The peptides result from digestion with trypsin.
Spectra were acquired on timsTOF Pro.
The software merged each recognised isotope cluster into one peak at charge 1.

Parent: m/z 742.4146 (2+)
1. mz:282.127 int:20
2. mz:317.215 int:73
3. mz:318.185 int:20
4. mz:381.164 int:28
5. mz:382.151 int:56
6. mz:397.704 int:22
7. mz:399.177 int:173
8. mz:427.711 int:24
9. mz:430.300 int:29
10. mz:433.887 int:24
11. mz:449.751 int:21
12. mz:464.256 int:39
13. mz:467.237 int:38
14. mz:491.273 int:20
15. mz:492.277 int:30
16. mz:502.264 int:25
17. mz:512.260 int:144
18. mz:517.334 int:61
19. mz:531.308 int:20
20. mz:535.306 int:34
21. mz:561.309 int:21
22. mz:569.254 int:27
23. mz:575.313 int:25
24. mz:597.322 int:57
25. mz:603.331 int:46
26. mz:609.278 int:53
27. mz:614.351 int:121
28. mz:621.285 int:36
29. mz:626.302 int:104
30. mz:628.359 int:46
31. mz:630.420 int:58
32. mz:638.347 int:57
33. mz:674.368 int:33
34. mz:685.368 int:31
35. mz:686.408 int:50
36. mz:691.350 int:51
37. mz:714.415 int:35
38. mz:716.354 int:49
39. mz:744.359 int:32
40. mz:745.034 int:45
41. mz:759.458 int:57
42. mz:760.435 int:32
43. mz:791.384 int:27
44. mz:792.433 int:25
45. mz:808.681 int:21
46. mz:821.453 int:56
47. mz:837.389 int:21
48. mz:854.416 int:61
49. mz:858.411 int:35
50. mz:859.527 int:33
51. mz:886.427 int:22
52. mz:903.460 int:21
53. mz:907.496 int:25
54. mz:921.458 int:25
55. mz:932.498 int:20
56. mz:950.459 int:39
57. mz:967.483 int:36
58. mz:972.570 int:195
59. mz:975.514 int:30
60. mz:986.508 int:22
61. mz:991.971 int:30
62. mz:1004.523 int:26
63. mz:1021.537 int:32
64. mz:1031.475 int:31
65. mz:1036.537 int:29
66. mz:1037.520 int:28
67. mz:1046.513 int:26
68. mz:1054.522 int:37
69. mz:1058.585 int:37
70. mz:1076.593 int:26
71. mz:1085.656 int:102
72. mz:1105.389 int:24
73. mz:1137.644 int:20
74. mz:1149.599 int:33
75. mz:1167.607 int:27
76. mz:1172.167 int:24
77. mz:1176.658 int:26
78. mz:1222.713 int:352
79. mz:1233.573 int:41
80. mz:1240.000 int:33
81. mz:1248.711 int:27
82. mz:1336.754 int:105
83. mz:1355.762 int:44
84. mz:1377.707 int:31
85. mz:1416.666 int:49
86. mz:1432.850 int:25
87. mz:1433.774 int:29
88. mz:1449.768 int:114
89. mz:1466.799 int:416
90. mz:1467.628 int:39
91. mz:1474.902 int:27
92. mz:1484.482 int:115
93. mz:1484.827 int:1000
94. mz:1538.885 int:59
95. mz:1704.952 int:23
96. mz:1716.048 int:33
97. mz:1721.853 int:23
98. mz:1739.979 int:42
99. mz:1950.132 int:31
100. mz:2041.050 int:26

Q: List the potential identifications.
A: FNHINVELSLLGK - 0.99

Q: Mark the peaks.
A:
y3	317.215
y4	430.300
y5	517.334
y6	630.420
y7	759.458
y9	972.570
y10	1085.656
y11	1222.713
y12	1336.754
b3	399.177
b4	512.260
b5	626.302
b7	854.416
b7^2+	427.711
b9	1054.522
b10	1167.607
b3-H2O	381.164
b3-NH3	382.151
b5-NH3	609.278
b7-NH3	837.389
b8-NH3	950.459
b10-H2O	1149.599

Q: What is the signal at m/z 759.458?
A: What appears at m/z 759.458 is y7, namely the last 7 residues (ELSLLGK), charge 1+.

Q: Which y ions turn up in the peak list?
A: y3, y4, y5, y6, y7, y9, y10, y11 and y12.